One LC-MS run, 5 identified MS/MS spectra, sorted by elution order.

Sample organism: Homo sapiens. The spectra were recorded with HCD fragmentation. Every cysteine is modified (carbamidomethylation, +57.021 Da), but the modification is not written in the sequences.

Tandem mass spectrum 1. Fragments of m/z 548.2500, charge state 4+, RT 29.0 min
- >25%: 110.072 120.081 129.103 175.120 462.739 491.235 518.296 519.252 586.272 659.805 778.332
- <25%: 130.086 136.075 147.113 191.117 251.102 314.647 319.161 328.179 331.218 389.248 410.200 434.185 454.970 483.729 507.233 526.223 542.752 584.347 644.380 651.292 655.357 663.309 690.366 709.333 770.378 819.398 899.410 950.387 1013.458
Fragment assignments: y1 175.120 | y3 389.248 | y4 518.296 | y5 655.357 | y5++ 328.179 | y6 770.378 | y7 899.410 | y8 1013.458 | y8++ 507.233 | y9++ 542.752 | y10++ 586.272 | y11++ 659.805 | y12++ 709.333 | y11-NH3++ 651.292 | imm H 110.072 | imm F 120.081
Possible identities:
* KMTN(deam)HCVFSANEDHETIR, high
Chemical formula: C90H140N28O32S2; Protein match: eIF5-mimic protein 1 (BZW2, Q9Y6E2)

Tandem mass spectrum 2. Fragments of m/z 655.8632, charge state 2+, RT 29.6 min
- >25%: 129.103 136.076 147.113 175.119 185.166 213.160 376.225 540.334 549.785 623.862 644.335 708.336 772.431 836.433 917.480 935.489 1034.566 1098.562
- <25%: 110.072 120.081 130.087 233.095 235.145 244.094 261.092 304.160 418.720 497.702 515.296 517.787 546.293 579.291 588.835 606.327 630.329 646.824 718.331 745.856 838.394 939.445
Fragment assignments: y1 175.119 | y4 579.291 | y5 708.336 | y6 836.433 | y6++ 418.720 | y8 1098.562 | y8++ 549.785 | y9++ 606.327 | b2 213.160 | b3 376.225 | y4-CH4SO 515.296 | y5-CH4SO 644.335 | y6-CH4SO 772.431 | y8-CH4SO 1034.566 | y8-CH4SO++ 517.787 | a2 185.166 | precursor-CH4SO++ 623.862 | imm Y 136.076
Possible identities:
* VLYVKEEM(ox)KR, high
Chemical formula: C58H99N15O17S; Protein match: eIF5-mimic protein 1 (BZW2, Q9Y6E2)

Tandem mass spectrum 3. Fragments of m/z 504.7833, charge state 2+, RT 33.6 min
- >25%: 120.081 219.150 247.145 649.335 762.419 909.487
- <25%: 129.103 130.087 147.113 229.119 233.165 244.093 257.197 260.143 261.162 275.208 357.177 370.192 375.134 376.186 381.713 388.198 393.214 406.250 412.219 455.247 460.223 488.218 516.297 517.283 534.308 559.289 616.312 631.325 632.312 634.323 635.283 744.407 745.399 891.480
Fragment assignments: y1 147.113 | y2 275.208 | y3 406.250 | y4 534.308 | y5 649.335 | y6 762.419 | y6++ 381.713 | y7 909.487 | y7++ 455.247 | b2 247.145 | y1-H2O 129.103 | y1-NH3 130.087 | y2-H2O 257.197 | y4-H2O 516.297 | y4-NH3 517.283 | y5-H2O 631.325 | y5-NH3 632.312 | y6-H2O 744.407 | y6-NH3 745.399 | y7-H2O 891.480 | a2 219.150 | int. LD 229.119 | int. FL-CO 233.165 | int. DQ 244.093 | int. MK 260.143 | int. FL 261.162 | int. LDQ 357.177 | int. DQM 375.134 | int. FLD 376.186 | int. LDQM 488.218 | imm F 120.081
Possible identities:
* VFLDQMKK, high
Chemical formula: C46H77N11O12S; Protein match: eIF5-mimic protein 1 (BZW2, Q9Y6E2)

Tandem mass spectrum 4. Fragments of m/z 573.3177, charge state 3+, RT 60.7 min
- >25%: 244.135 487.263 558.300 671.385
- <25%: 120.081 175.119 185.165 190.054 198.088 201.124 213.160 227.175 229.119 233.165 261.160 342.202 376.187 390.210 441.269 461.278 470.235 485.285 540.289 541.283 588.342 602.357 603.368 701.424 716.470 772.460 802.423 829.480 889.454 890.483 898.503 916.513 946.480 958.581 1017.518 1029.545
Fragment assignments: y1 175.119 | y4 390.210 | y5 487.263 | y5++ 244.135 | y6 558.300 | y7 671.385 | y8 802.423 | y9 889.454 | y10 946.480 | y11 1017.518 | b2 261.160 | b3 376.187 | b5 602.357 | b6 701.424 | b7 772.460 | b8 829.480 | b9 916.513 | y5-NH3 470.235 | y6-H2O 540.289 | b9-H2O 898.503 | b10-H2O 1029.545 | a2 233.165 | int. LV-CO 185.165 | int. DI-CO 201.124 | int. LV 213.160 | int. IL 227.175 | int. DI 229.119 | int. DIL 342.202 | int. DILV 441.269 | imm F 120.081
Possible identities:
* LFDILVAGSMLAPGGTR, high
Chemical formula: C77H128N20O22S; Protein match: eIF5-mimic protein 1 (BZW2, Q9Y6E2)

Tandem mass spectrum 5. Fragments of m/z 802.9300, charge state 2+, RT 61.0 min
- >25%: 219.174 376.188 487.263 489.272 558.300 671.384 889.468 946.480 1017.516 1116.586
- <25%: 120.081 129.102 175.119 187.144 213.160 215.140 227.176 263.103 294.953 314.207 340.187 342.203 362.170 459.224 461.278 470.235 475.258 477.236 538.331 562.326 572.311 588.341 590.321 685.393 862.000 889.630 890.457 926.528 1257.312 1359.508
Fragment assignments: y1 175.119 | y5 487.263 | y6 558.300 | y7 671.384 | y10 946.480 | y11 1017.516 | y12 1116.586 | b2 263.103 | b3 376.188 | b4 489.272 | b5 588.341 | y5-NH3 470.235 | a4 461.278 | int. LV 213.160 | int. IL 227.176 | int. DIL 342.203 | imm F 120.081
Possible identities:
* FDILVAGSMLAPGGTR, high
Chemical formula: C71H117N19O21S; Protein match: eIF5-mimic protein 1 (BZW2, Q9Y6E2)